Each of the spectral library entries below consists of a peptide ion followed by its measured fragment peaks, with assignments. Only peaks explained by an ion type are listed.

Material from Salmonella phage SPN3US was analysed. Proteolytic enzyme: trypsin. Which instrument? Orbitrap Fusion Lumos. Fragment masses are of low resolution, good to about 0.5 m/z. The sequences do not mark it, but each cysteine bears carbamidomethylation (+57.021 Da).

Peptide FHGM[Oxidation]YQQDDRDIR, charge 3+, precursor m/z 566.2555
[110.17,16] Imm-H
[136.20,4] Imm-Y
[175.26,16] y1
[257.22,20] a2
[268.23,20] b2-NH3
[280.34,8] y4^2
[285.24,47] b2
[288.29,100] y2
[337.81,24] y5^2
[342.24,6] b3
[403.27,3] y3
[517.32,27] y12^3
[559.34,4] y4
[678.45,3] y10^2
[705.35,5] b11^2
[706.79,24] y11^2
Chance of being right: 0.99

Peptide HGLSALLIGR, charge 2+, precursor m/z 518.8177
[157.13,6] y1-H2O
[167.10,9] a2
[175.11,15] y1
[195.12,63] b2
[232.19,8] y2
[290.23,25] b3-H2O
[308.24,20] b3
[345.24,11] y3
[377.26,7] b4-H2O
[395.25,5] b4
[458.29,10] y4
[466.28,8] b5
[509.91,39] precursor-H2O^2
[551.34,4] a6
[571.41,12] y5
[579.36,9] b6
[642.44,15] y6
[692.41,6] b7
[729.47,55] y7
[730.39,5] y7 13C
[842.59,46] y8
[843.49,4] y8 13C
[899.60,100] y9
[900.62,12] y9 13C
Chance of being right: 0.99

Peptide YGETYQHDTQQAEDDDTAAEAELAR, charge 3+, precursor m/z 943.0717
[136.02,100] Imm-Y
[175.07,44] y1
[221.16,36] b2
[229.15,12] y2-NH3
[246.22,20] y2
[342.17,18] y3-NH3
[350.16,21] b3
[359.22,40] y3
[360.20,12] y3 13C
[433.20,11] b4-H2O
[451.18,12] b4
[488.31,24] y4
[548.40,12] b9^2
[559.34,76] y5
[560.35,24] y5 13C
[612.43,15] b10^2
[676.55,16] b11^2
[688.32,57] y6
[689.39,23] y6 13C
[712.02,11] b12^2
[759.41,96] y7
[760.38,55] y7 13C
[830.41,71] y8
[831.43,41] y8 13C
[879.47,13] b7
[931.46,56] y9
[932.52,39] y9 13C
[1046.61,35] y10
[1047.49,19] y10 13C
[1161.51,18] y11
[1162.52,14] y11 13C
[1276.59,16] y12
Chance of being right: 0.99

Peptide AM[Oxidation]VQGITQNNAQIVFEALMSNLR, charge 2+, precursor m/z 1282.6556
[175.15,82] y1
[219.12,72] b2
[300.18,44] b3-H2O
[318.21,43] b3
[402.25,34] y3
[489.26,86] y4
[503.27,49] b5
[588.27,27] a6
[616.34,40] b6
[620.34,79] y5
[733.32,76] y6
[804.42,85] y7
[933.51,48] y8
[934.65,29] y8 13C
[1080.52,100] y9
[1179.58,87] y10
[1292.66,33] y11
[1420.63,47] y12
Chance of being right: 0.99

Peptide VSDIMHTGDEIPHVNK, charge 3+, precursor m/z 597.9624
[110.13,54] Imm-H
[129.06,24] y1-H2O
[147.02,17] y1
[159.08,40] a2
[169.04,12] b2-H2O
[187.13,25] b2
[244.11,12] y2-NH3
[249.15,14] y4^2
[261.14,34] y2
[284.13,12] b3-H2O
[297.78,21] y5^2
[302.23,17] b3
[360.15,33] y3
[497.24,22] y4
[577.26,16] y5-NH3
[594.29,100] y5
[595.26,16] y5 13C
[623.89,26] y11^2
[803.43,11] y14^2
[846.90,31] y15^2
[1008.39,16] y9
[1085.34,13] b10
Chance of being right: 0.99